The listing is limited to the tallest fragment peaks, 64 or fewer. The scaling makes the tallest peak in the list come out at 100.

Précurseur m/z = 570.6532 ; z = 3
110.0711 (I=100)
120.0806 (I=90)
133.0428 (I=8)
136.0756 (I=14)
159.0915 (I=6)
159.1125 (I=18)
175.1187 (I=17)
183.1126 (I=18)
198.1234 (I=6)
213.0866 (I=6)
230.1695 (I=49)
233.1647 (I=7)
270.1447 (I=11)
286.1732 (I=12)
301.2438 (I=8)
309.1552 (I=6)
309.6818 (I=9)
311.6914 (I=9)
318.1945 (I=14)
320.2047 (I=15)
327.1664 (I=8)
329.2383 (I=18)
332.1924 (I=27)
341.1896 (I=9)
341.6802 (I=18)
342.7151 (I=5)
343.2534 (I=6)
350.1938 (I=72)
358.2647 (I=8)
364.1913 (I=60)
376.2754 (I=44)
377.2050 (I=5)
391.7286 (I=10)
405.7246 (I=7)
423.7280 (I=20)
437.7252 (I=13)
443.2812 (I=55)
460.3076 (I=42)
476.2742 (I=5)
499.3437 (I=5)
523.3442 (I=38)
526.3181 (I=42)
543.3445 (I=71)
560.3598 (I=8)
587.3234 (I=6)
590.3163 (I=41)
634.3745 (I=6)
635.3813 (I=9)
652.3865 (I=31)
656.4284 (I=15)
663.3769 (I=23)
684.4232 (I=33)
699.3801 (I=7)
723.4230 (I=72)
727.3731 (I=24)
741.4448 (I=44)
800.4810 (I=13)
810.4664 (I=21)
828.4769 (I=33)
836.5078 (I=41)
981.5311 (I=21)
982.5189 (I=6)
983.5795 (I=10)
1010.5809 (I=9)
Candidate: [+229.1629]-M[+15.9949]VNHFIAEFK[+229.1629] (high)
Chemical formula: C74[13C]8H126N16[15N]2O19S
Precursor mass error: +0.1 ppm
Share of listed intensity explained: 48%
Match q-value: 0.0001
Species: Mus musculus
Neutral mass: 1708.938 Da
Order not shown by the fragments: none
Assigned peaks:
110.0711 (I=100) <immonium H>
120.0806 (I=90) <immonium F>
133.0428 (I=8) <unassigned>
136.0756 (I=14) <unassigned>
159.0915 (I=6) <unassigned>
159.1125 (I=18) <unassigned>
175.1187 (I=17) <unassigned>
183.1126 (I=18) <unassigned>
198.1234 (I=6) <unassigned>
213.0866 (I=6) <unassigned>
230.1695 (I=49) <cleaved tag>
233.1647 (I=7) <unassigned>
270.1447 (I=11) <unassigned>
286.1732 (I=12) <unassigned>
301.2438 (I=8) <unassigned>
309.1552 (I=6) <unassigned>
309.6818 (I=9) <unassigned>
311.6914 (I=9) <unassigned>
318.1945 (I=14) <unassigned>
320.2047 (I=15) <unassigned>
327.1664 (I=8) <unassigned>
329.2383 (I=18) <unassigned>
332.1924 (I=27) <unassigned>
341.1896 (I=9) <unassigned>
341.6802 (I=18) <unassigned>
342.7151 (I=5) <unassigned>
343.2534 (I=6) <unassigned>
350.1938 (I=72) <unassigned>
358.2647 (I=8) <y1-H2O>
364.1913 (I=60) <b4++>
376.2754 (I=44) <y1>
377.2050 (I=5) <b1>
391.7286 (I=10) <unassigned>
405.7246 (I=7) <unassigned>
423.7280 (I=20) <unassigned>
437.7252 (I=13) <b5++>
443.2812 (I=55) <unassigned>
460.3076 (I=42) <unassigned>
476.2742 (I=5) <b2>
499.3437 (I=5) <unassigned>
523.3442 (I=38) <y2>
526.3181 (I=42) <b3-CH4SO>
543.3445 (I=71) <unassigned>
560.3598 (I=8) <unassigned>
587.3234 (I=6) <unassigned>
590.3163 (I=41) <b3>
634.3745 (I=6) <y3-H2O>
635.3813 (I=9) <unassigned>
652.3865 (I=31) <y3>
656.4284 (I=15) <unassigned>
663.3769 (I=23) <b4-CH4SO>
684.4232 (I=33) <unassigned>
699.3801 (I=7) <a4>
723.4230 (I=72) <y4>
727.3731 (I=24) <b4>
741.4448 (I=44) <unassigned>
800.4810 (I=13) <unassigned>
810.4664 (I=21) <unassigned>
828.4769 (I=33) <unassigned>
836.5078 (I=41) <y5>
981.5311 (I=21) <unassigned>
982.5189 (I=6) <unassigned>
983.5795 (I=10) <y6>
1010.5809 (I=9) <unassigned>

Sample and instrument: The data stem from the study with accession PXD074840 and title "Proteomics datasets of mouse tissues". Species of origin: Mus musculus. The sample: strain: C57BL/6N; sex: male and female mixed in TMT set. Enzymatic digestion was performed using trypsin. The measurements used Orbitrap Exploris 240 as the mass spectrometer and HCD for fragmentation.